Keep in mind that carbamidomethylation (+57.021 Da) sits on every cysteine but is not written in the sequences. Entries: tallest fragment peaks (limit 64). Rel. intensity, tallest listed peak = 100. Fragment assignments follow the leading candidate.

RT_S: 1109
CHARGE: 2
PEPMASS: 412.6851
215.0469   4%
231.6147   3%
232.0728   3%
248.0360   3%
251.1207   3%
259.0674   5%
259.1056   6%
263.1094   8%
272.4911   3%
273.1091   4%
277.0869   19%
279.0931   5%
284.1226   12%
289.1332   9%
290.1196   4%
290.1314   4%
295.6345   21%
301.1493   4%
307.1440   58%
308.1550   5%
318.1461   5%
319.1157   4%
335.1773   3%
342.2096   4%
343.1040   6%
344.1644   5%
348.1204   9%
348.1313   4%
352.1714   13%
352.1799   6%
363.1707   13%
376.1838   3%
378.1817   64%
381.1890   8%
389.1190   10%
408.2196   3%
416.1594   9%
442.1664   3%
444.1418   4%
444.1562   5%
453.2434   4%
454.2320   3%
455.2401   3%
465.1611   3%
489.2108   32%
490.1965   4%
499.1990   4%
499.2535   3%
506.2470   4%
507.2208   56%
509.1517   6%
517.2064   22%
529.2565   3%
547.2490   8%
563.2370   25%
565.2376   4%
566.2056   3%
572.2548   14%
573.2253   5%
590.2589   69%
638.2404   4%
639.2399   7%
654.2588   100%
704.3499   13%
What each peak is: 307.1440 = y2 +CK | 378.1817 = y3 +A | 507.2208 = y4 +E | 654.2588 = y5 +M[+15.9949] | 318.1461 = b3 +GLM[+15.9949] | 289.1332 = y2-H2O | 290.1196 = y2-NH3 | 489.2108 = y4-H2O | 490.1965 = y4-NH3 | 590.2589 = y5-CH4SO | 319.1157 = y5-NH3^2 | 454.2320 = b5-CH4SO | 232.0728 = int AC | 277.0869 = int M[+15.9949]E | 348.1204 = int M[+15.9949]EA
Sequence: GLM[+15.9949]EACK (0.95)
Error: -1.4 ppm; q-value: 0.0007; Protein match: Malate dehydrogenase (mdh, B8GVT2); Organism: Caulobacter vibrioides; Order taken from the database: G1-L2, C6-K7

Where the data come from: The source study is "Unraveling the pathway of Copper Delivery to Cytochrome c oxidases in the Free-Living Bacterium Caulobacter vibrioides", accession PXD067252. The specimen is from Caulobacter vibrioides NA1000. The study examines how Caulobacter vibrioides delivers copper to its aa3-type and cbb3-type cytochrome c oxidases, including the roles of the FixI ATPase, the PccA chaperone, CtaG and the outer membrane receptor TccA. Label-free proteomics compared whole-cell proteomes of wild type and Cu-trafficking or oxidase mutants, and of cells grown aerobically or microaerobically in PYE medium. Sample details: strain: NA1000; material: whole cells. The protease used was trypsin. Mass spectrometer: timsTOF Pro.